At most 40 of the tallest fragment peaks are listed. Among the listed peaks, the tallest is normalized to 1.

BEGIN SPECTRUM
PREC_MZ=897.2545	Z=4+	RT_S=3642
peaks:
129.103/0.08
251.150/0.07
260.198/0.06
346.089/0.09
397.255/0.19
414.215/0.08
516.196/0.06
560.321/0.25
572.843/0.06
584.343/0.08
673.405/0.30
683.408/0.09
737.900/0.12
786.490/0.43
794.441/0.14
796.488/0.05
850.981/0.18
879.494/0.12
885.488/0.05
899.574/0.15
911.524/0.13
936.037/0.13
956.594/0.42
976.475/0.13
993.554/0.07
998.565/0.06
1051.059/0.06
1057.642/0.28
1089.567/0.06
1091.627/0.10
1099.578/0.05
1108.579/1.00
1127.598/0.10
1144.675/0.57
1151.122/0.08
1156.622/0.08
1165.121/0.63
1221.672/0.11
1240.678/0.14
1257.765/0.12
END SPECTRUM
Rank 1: KEGIGVVLDSELPHLIGIDDDLLSTGIILYHLK, very high
PTMs: none
Chemical formula: C164H269N39O50
Precursor mass error: +5.1 ppm
Bonds covered: 25 of 32
Protein match: Kinesin-like protein KIF16B (KIF16B, Q96L93)
Residues: 442-474
Organism: Homo sapiens
Residues whose order the peaks leave open: K1-V6, P13-H14, L32-K33
Peaks accounted for: 260.198 -> y2, 397.255 -> y3, 560.321 -> y4, 673.405 -> y5, 786.490 -> y6, 899.574 -> y7, 956.594 -> y8, 1057.642 -> y9, 1144.675 -> y10, 572.843 -> y10++, 1257.765 -> y11, 584.343 -> b6, 683.408 -> b7, 796.488 -> b8, 911.524 -> b9, 998.565 -> b10, 1127.598 -> b11, 1240.678 -> b12, 737.900 -> b14++, 794.441 -> b15++, 850.981 -> b16++, 879.494 -> b17++, 936.037 -> b18++, 993.554 -> b19++, 1051.059 -> b20++, 1108.579 -> b21++, 1165.121 -> b22++, 1221.672 -> b23++, 129.103 -> y1-H2O, 1099.578 -> b21-H2O++, 251.150 -> internal HL, 346.089 -> internal DDD, 414.215 -> internal LYH

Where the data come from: Material from Homo sapiens was analysed. The digest was prepared with trypsin. MS/MS fragmentation: HCD.